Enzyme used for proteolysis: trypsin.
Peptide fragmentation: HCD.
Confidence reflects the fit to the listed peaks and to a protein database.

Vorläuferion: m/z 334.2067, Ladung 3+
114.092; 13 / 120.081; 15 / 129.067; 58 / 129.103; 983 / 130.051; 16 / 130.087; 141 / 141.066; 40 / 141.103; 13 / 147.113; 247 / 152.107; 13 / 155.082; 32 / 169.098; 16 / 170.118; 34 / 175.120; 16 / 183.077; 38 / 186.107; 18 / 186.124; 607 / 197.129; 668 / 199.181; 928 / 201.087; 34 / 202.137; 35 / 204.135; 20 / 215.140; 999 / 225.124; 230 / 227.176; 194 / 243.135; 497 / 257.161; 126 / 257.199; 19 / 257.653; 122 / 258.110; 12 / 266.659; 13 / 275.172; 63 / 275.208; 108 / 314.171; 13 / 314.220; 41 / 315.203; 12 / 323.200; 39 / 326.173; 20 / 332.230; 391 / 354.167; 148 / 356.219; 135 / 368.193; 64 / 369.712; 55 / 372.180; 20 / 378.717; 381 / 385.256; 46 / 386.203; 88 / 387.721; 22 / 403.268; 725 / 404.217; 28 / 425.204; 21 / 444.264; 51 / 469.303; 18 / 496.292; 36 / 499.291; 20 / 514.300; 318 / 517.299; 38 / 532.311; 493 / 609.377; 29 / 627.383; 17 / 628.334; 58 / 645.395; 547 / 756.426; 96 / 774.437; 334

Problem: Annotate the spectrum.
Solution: 147.11 -> y1 +K; 275.21 -> y2 +K; 332.23 -> y3 +G; 403.27 -> y4 +A; 202.14 -> y4++; 532.31 -> y5 +Q(+0.98); 266.66 -> y5++; 645.40 -> y6 +L; 323.20 -> y6++; 774.44 -> y7 +E; 387.72 -> y7++; 444.26 -> y8++ +I; 227.18 -> b2 +LI; 356.22 -> b3 +E; 469.30 -> b4 +L; 129.10 -> y1-H2O; 130.09 -> y1-NH3; 257.20 -> y2-H2O; 314.22 -> y3-H2O; 315.20 -> y3-NH3; 385.26 -> y4-H2O; 756.43 -> y7-H2O; 378.72 -> y7-H2O++; 199.18 -> a2; 129.07 -> int. AG; 186.12 -> int. GK; 201.09 -> int. Q(+0.98)A; 215.14 -> int. IE-CO; 225.12 -> int. IE-H2O; 243.14 -> int. IE; 257.16 -> int. AGK; 258.11 -> int. Q(+0.98)AG; 314.17 -> int. LQ(+0.98)A; 354.17 -> int. ELQ(+0.98)-H2O; 372.18 -> int. ELQ(+0.98); 386.20 -> int. Q(+0.98)AGK

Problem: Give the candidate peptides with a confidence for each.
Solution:
  LIELQ(+0.98)AGKK 99%

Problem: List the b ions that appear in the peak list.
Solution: b2, b3 and b4.

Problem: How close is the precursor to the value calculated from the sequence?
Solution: That is an error of +1.8 ppm, since the calculated m/z is 334.2061.

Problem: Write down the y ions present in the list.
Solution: y1, y2, y3, y4, y5, y6, y7 and y8.

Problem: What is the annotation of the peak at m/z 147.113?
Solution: The ion observed at m/z 147.113 is y1. It represents the last residue (K), charge 1+.